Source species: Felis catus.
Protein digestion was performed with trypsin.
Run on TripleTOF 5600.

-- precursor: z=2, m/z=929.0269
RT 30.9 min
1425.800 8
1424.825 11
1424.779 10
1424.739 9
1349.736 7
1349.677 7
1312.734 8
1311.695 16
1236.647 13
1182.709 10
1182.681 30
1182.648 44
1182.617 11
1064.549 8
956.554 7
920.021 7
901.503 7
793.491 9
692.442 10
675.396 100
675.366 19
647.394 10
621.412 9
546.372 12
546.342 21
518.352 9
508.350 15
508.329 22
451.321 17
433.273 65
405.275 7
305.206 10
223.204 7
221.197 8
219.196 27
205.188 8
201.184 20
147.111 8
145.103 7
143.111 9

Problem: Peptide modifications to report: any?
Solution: Yes. Reportable: an iTRAQ 8-plex tag on the N-terminus and an iTRAQ 8-plex tag on K11.

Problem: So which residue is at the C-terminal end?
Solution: K, lysine.

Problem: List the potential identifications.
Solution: (+304.21)-QLEPEYTALGK(+304.21)
Confidence in the match: almost certain

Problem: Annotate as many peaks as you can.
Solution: 451.32 y(1) +K(+304.21), 621.41 y(3) +LG, 956.55 y(6) +YTA, 1182.68 y(8) +PE, 1311.70 y(9) +E, 1424.78 y(10) +L, 433.27 b(1) +(+304.21)-Q, 675.40 b(3) +LE, 901.50 b(5) +PE, 1064.55 b(6) +Y, 1236.65 b(8) +TA, 1349.74 b(9) +L, 405.28 a(1), 518.35 a(2), 647.39 a(3), 920.02 precursor-H2O^2+

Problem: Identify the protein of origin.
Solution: Protein disulfide-isomerase (PDIA4, A0ABI8A4T8), residues 710 to 720.

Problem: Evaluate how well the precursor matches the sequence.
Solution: From the calculated m/z, 929.0325, an error of -6.0 ppm follows.